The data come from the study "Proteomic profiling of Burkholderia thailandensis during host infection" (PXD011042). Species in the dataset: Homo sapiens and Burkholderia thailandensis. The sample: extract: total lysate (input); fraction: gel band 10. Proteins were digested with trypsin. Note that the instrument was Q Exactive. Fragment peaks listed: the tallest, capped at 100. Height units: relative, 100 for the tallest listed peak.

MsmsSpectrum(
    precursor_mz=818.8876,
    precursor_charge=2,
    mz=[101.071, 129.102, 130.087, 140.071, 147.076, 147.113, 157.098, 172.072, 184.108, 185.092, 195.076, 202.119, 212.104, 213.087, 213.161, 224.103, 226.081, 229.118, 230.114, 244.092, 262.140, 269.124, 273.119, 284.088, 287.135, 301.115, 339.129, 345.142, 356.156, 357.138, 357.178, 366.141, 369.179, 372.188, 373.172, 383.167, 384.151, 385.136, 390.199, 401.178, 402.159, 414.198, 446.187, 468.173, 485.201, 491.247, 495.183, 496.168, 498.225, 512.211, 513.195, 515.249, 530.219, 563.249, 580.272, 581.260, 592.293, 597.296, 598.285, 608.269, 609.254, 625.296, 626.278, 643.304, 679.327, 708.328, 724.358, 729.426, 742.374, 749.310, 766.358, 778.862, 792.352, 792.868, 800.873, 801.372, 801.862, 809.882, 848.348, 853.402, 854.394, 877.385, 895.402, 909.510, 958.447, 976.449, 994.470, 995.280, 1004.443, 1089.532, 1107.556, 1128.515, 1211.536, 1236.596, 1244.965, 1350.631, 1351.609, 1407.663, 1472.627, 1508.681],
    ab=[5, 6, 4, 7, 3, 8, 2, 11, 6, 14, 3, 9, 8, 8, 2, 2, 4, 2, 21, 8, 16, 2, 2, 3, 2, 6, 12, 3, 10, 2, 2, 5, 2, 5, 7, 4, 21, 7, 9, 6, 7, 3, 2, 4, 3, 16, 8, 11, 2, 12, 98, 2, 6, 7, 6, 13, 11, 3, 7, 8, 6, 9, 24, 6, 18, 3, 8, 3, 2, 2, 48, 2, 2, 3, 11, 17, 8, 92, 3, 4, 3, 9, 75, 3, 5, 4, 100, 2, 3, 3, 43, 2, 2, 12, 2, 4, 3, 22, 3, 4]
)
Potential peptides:
1. QTGNEIVESSTTQDK - 0.99
Mods: none
Mass error: +1.1 ppm
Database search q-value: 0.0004
Organism: Burkholderia thailandensis
Measured neutral mass: 1635.761 Da
Order not fixed by the main ion series: Q1-T2
Marked peaks: {"y1": 147.113, "y2": 262.140, "y3": 390.199, "y4": 491.247, "y5": 592.293, "y6": 679.327, "y7": 766.358, "y8": 895.402, "y9": 994.470, "y10": 1107.556, "y11": 1236.596, "y12": 1350.631, "y13": 1407.663, "b2": 230.114, "b3": 287.135, "b4": 401.178, "b5": 530.219, "b6": 643.304, "b7": 742.374, "b9": 958.447, "y1-H2O": 129.102, "y1-NH3": 130.087, "y3-H2O": 372.188, "y3-NH3": 373.172, "y8-H2O": 877.385, "b2-H2O": 212.104, "b2-NH3": 213.087, "b3-H2O": 269.124, "b4-H2O": 383.167, "b4-NH3": 384.151, "b5-H2O": 512.211, "b5-NH3": 513.195, "b6-H2O": 625.296, "b6-NH3": 626.278, "b7-H2O": 724.358, "b8-H2O": 853.402, "b8-NH3": 854.394, "b11-H2O": 1128.515, "a1": 101.071, "a2": 202.119, "prec-H2O 2+": 809.882, "internal GN": 172.072, "internal IV": 213.161, "internal NE-H2O": 226.081, "internal VE": 229.118, "internal NE": 244.092, "internal TGN": 273.119, "internal GNE": 301.115, "internal TQD": 345.142, "internal NEI": 357.178, "internal TGNE": 402.159, "internal GNEI": 414.198, "internal TTQD": 446.187}